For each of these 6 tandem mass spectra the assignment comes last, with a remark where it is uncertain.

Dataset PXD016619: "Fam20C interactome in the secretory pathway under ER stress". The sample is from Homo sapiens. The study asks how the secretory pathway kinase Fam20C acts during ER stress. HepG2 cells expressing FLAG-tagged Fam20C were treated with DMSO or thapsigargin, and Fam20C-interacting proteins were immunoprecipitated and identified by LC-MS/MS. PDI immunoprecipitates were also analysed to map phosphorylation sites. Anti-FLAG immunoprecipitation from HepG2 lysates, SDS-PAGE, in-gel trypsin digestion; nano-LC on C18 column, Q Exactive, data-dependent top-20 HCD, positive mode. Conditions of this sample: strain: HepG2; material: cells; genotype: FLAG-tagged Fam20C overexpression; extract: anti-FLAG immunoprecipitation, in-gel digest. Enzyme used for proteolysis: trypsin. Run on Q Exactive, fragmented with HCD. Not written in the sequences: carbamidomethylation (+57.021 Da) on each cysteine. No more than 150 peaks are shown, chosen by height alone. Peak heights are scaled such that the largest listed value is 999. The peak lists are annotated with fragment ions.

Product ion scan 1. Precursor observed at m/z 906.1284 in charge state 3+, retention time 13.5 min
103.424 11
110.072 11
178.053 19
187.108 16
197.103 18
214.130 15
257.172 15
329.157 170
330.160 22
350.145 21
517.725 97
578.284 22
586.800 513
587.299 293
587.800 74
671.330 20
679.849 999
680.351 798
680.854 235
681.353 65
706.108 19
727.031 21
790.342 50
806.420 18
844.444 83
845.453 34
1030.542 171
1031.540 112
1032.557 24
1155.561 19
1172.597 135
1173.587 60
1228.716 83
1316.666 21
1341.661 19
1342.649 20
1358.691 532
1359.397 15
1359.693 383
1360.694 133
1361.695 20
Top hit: none found

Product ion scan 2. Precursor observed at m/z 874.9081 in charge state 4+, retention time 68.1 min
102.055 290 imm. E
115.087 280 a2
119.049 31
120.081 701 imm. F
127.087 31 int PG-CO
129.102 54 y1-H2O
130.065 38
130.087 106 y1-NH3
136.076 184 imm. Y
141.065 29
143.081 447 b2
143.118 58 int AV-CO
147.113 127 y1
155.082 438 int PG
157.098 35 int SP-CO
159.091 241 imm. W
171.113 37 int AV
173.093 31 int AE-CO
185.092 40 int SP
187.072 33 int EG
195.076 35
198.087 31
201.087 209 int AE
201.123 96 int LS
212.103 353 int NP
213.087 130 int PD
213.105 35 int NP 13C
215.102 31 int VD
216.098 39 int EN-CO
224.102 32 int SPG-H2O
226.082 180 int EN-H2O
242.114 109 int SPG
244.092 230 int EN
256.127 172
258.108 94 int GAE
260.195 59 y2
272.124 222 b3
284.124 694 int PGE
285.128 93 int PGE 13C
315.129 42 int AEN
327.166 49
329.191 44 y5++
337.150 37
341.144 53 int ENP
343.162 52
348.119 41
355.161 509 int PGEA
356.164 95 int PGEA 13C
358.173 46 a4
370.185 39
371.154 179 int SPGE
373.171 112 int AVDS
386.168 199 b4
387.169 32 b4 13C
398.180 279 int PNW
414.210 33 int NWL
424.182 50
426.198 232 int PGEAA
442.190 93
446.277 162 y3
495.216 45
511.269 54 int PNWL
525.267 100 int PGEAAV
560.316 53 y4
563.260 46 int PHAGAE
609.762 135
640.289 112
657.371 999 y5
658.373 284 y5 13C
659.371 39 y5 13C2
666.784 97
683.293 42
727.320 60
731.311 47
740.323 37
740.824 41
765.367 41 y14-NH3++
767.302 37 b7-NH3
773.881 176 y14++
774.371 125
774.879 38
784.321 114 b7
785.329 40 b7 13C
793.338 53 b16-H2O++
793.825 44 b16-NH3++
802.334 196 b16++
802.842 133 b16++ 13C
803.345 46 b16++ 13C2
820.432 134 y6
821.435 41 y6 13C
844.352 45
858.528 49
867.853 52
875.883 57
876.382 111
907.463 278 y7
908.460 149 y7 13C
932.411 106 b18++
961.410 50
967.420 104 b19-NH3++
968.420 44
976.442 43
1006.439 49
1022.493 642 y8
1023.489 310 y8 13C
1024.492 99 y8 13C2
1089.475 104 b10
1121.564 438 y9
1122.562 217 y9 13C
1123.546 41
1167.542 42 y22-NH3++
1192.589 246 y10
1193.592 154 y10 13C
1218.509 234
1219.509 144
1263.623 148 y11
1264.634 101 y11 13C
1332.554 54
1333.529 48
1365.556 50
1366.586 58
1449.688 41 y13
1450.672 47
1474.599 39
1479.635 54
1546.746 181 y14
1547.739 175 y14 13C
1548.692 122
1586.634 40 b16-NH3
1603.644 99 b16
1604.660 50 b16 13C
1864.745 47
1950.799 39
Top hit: AAENPDWPHAGAEGAEFLSPGEAAVDSYPNWLK
Conf.: 99%
Lower-ranked matches: n/a
Chemical formula: C158H222N40O51
Share of listed intensity explained: 83%
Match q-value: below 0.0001
Residues whose order the peaks leave open: P5-W7, P8-A10, G11-E16, F17-L18, G21-E22

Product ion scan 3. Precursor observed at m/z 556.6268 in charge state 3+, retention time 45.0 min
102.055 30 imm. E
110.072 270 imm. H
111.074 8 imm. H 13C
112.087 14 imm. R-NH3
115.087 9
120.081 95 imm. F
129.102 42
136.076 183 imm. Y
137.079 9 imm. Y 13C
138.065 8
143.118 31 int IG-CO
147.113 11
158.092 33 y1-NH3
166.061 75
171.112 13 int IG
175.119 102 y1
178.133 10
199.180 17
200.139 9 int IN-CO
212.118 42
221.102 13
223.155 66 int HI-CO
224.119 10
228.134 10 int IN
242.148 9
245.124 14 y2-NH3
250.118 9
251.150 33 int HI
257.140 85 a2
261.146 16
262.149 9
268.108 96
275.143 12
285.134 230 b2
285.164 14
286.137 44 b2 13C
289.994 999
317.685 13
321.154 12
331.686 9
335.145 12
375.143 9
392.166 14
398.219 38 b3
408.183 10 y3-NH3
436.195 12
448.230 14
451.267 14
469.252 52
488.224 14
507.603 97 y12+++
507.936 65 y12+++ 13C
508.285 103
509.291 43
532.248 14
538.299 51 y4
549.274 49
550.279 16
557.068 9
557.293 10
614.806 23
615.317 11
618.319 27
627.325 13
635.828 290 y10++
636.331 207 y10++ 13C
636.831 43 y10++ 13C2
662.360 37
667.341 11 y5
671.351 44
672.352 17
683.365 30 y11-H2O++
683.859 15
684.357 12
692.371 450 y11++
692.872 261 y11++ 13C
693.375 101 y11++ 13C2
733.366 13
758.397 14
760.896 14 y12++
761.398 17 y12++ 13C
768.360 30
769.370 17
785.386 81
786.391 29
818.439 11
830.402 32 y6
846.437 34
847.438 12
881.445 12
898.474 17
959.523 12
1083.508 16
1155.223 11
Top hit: FHIGINRYELYSR
Conf.: 99%
Lower-ranked matches: n/a
Chemical formula: C77H114N22O20
Share of listed intensity explained: 56%
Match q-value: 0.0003
Residues whose order the peaks leave open: G4-R7, L10-S12

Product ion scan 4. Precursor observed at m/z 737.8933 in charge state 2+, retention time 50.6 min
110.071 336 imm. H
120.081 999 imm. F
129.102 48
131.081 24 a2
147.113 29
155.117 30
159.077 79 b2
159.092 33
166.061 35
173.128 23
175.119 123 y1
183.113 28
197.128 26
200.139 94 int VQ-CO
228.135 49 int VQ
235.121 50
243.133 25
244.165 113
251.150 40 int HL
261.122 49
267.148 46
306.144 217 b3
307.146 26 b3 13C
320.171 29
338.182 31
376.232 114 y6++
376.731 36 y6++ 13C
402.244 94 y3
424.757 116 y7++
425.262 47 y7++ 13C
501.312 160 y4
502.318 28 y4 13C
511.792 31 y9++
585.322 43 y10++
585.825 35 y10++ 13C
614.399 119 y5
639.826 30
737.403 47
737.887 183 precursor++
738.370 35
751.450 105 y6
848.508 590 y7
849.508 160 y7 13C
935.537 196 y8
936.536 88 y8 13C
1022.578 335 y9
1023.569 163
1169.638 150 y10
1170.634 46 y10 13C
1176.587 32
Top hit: TGFFSSPHLVQVR
Conf.: 99%
Lower-ranked matches: n/a
Chemical formula: C68H103N19O18
Share of listed intensity explained: 84%
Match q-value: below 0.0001
Residues whose order the peaks leave open: T1-G2, Q11-V12

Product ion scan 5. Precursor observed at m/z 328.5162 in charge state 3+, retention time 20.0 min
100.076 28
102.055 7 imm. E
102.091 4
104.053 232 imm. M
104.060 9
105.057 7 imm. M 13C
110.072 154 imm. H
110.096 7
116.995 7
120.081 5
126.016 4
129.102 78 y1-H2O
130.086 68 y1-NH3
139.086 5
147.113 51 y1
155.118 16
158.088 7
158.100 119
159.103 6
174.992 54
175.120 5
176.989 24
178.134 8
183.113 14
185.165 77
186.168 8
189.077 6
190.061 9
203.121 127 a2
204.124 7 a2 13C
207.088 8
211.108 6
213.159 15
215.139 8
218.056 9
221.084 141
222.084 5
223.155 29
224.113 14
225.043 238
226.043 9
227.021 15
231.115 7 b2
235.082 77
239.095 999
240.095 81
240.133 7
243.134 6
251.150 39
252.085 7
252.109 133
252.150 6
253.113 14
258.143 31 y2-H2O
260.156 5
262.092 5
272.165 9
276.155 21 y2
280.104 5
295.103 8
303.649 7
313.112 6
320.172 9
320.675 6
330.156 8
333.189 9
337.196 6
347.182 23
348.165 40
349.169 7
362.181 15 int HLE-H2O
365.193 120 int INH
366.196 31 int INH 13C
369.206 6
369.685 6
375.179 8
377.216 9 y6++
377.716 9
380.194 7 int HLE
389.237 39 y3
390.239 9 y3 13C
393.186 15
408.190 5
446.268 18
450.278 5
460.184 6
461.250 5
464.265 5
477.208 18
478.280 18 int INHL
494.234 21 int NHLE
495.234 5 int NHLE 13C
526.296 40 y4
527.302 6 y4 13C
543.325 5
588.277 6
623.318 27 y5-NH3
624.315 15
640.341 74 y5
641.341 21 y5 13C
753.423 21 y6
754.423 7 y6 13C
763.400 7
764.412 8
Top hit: MVINHLEK
Conf.: 99%
Lower-ranked matches: n/a
Chemical formula: C43H74N12O12S
Share of listed intensity explained: 33%
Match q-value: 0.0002
Residues whose order the peaks leave open: M1-V2

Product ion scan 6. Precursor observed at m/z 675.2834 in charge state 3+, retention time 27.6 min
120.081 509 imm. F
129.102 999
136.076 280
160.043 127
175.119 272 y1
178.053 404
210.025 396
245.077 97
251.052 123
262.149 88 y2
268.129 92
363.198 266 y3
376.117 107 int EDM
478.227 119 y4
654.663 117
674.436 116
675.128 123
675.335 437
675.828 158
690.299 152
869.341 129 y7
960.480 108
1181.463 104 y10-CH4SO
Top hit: KEDMFKDNFDEM(+15.99)DTSR
Conf.: 85%
Lower-ranked matches: KEDM(+15.99)FKDNFDEMDTSR, 5%
These differ only in where the modification sits.
Chemical formula: C83H126N22O33S2
Share of listed intensity explained: 30%
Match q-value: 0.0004
Residues whose order the peaks leave open: K1-F9, D10-M12